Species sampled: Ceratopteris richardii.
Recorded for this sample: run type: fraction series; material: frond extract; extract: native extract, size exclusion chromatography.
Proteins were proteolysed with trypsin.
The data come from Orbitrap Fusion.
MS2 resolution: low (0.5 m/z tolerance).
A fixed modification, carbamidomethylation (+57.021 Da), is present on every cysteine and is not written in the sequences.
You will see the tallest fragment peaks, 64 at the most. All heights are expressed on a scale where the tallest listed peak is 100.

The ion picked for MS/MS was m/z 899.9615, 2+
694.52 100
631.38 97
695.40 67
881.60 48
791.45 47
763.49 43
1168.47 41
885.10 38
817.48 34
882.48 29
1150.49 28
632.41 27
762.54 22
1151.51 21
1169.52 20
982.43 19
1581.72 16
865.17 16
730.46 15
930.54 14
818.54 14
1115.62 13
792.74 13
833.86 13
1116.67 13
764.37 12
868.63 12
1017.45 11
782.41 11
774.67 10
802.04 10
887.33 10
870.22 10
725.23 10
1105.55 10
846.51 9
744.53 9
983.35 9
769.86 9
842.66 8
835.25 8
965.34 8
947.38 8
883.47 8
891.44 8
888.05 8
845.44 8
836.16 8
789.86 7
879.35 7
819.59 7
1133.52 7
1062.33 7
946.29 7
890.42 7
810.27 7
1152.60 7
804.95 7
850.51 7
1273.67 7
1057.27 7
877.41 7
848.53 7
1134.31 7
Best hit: TNYM[Oxidation]SAGQISVPIVFR
Est. probability: 90%
Competing matches: none in contention
Modifications: oxidation on M4
Chemical formula: C80H127N21O24S
Explained intensity: 31%
Cleavages seen: 6 of 15
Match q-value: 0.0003
From protein: Pyruvate dehydrogenase E1 component subunit beta (KP509_22G055800, A0A8T2S5F7)
Position in protein: 144-159
Residues whose order the peaks leave open: T1-M4, S5-A6, G7-Q8, P12-R16
Peak assignments:
631.38	y5+
632.41	y5+ iso1
730.46	y6+
817.48	y7+
818.54	y7+ iso1
930.54	y8+
965.34	b9-NH3+
982.43	b9+
983.35	b9+ iso1
1115.62	y10+
1150.49	b11-H2O+
1168.47	b11+
1169.52	b11+ iso1
1273.67	y12+